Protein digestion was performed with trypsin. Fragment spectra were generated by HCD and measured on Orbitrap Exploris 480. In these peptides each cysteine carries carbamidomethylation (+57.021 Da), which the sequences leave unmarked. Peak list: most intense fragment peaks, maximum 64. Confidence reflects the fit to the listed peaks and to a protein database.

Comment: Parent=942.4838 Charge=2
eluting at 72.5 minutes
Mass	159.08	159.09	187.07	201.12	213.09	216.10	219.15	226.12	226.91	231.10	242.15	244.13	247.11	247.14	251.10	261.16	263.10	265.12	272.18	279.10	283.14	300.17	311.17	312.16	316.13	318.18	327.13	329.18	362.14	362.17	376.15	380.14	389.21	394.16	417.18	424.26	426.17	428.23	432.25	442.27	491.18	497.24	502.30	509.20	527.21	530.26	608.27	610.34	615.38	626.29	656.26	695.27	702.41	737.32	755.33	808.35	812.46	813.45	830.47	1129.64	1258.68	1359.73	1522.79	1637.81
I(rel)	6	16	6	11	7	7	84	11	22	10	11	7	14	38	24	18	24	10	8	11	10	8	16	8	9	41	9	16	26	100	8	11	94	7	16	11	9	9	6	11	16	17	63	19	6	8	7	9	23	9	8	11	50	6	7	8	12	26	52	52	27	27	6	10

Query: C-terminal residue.
Lysine [K].

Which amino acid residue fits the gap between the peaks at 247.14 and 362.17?
The spacing comes out at 115.03. That corresponds to aspartate (D), residue mass 115.03.

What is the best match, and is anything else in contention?
VFDYTEWIQSIIAGNK (prob. 99%)

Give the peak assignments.
immonium W at 159.09, internal-SI at 201.12, internal-TE-H2O at 213.09, internal-QS at 216.10, a2 at 219.15, internal-TE at 231.10, internal-IQ at 242.15, y2-NH3 at 244.13, internal-YT-H2O at 247.11, b2 at 247.14, internal-DY-CO at 251.10, y2 at 261.16, internal-FD at 263.10, internal-YT at 265.12, internal-WI-CO at 272.18, internal-DY at 279.10, internal-WI at 300.17, internal-IQS-H2O at 311.17, internal-EW at 316.13, y3 at 318.18, internal-IQS at 329.18, internal-DYT-H2O at 362.14, b3 at 362.17, internal-YTE-H2O at 376.15, internal-DYT at 380.14, y4 at 389.21, internal-YTE at 394.16, internal-TEW at 417.18, internal-FDY at 426.17, internal-WIQ at 428.23, internal-IQSI at 442.27, y5 at 502.30, internal-FDYT at 527.21, internal-TEWI at 530.26, b5-H2O at 608.27, y6 at 615.38, b5 at 626.29, y7 at 702.41, b6-H2O at 737.32, b6 at 755.33, y8-H2O at 812.46, y8-NH3 at 813.45, y8 at 830.47, y10 at 1129.64, y11 at 1258.68, y12 at 1359.73, y13 at 1522.79, y14 at 1637.81